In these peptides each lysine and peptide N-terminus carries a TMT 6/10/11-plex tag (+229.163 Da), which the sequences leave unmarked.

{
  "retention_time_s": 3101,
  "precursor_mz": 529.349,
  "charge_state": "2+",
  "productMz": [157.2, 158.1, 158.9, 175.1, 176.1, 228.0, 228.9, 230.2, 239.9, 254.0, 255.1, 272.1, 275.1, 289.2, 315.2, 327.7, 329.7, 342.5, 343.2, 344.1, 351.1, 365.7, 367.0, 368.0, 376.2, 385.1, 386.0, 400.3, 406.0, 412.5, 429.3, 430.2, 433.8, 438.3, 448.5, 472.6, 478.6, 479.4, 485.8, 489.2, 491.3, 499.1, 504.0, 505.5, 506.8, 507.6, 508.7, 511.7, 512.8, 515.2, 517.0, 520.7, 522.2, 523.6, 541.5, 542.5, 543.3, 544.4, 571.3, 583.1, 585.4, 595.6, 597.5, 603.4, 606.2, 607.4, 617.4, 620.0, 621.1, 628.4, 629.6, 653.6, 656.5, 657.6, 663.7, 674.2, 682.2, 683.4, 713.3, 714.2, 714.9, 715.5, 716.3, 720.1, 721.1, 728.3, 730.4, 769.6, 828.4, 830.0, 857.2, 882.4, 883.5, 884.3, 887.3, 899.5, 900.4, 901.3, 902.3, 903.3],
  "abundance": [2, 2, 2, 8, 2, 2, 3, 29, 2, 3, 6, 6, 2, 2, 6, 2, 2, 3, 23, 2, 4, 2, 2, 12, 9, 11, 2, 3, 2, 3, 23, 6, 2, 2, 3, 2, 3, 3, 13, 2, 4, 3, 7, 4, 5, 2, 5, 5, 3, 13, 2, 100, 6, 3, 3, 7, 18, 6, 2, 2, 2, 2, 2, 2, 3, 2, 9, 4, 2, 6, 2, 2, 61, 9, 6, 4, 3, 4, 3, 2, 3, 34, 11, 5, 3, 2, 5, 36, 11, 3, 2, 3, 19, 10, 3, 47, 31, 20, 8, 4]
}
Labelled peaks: y1 = 175.1, y2 = 289.2, b1 = 343.2, y3-17 = 385.1, y3-17+i = 386.0, y4 = 515.2, prec-18^2 = 520.7, b3 = 543.3, b3+i = 544.4, b4 = 656.5, b4+i = 657.6, y6 = 715.5, b5 = 769.6, b6 = 883.5
Putative peptide: LSLILNR (prob. 0.65); else ISILINR (prob. 0.15); else LSLIINR (prob. 0.15)
Observed mass: 1056.683 Da

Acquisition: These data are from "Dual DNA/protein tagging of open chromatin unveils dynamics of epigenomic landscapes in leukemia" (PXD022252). organism=Homo sapiens. Sample conditions: material: nuclear lysate; extract: streptavidin enrichment of biotin-tagged chromatin proteins. Peptides were generated by digestion with trypsin. Tandem mass spectra were obtained on LTQ Orbitrap by means of CID fragmentation. Fragment m/z values are accurate only to about 0.5.